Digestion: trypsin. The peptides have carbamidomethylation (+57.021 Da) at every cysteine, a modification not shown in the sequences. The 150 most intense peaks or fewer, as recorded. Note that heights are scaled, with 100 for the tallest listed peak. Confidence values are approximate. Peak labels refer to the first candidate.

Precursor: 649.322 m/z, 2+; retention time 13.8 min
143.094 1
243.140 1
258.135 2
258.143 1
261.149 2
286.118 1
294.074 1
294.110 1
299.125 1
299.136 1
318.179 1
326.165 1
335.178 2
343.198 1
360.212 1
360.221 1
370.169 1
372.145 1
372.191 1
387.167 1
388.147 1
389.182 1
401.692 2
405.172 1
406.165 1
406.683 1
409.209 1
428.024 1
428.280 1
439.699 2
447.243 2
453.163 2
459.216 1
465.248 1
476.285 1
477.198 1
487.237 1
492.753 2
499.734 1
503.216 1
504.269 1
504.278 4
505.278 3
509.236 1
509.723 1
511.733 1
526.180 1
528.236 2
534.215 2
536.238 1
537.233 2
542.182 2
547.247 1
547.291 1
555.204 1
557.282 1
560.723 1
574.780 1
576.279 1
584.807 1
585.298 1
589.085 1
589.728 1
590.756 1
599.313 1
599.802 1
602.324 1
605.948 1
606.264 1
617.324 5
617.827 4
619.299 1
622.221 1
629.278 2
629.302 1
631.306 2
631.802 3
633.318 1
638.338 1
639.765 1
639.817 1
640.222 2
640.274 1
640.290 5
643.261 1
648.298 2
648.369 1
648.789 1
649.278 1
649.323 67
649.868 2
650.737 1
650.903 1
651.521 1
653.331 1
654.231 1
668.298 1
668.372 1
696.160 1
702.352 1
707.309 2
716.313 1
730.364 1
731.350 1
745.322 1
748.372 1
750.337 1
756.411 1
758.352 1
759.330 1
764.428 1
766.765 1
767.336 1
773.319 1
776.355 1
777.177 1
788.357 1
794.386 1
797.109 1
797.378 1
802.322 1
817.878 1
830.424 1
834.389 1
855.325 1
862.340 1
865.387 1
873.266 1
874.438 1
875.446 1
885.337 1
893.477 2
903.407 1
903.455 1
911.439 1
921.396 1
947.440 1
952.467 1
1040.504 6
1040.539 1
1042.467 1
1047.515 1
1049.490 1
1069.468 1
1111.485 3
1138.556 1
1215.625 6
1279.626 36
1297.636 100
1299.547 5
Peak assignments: parent+ (1297.636), parent++ (649.323), y9+ (1040.504), parent-CH4SO++ (617.324), parent-CH4SO++ M+1 (617.827), y5+ (504.278), y5+ M+1 (505.278), y8+ (893.477), y8++ (447.243), b4+ (534.215), b6-NH3++ (389.182), b5-H2O+ (629.302), b10++ (576.279), b2+ (258.143), b3-NH3+ (388.147), b3+ (405.172), y7+ (764.428), y8-H2O+ (875.446), y3-NH3+ (343.198), b3-H2O+ (387.167), b6-H2O+ (776.355), b6+ (794.386), y10++ (584.807), y3+ (360.221), b8-NH3+ (921.396)
Putative peptide: EKM[Oxidation]ELFGSVNK
Match confidence: 0.90
PTMs: oxidation on M3
Formula: C56H92N14O19S
Matched intensity: 53%
Precursor neutral mass: 1296.629 Da
Residues the ladder does not order: L5-F6, G7-S8, V9-N10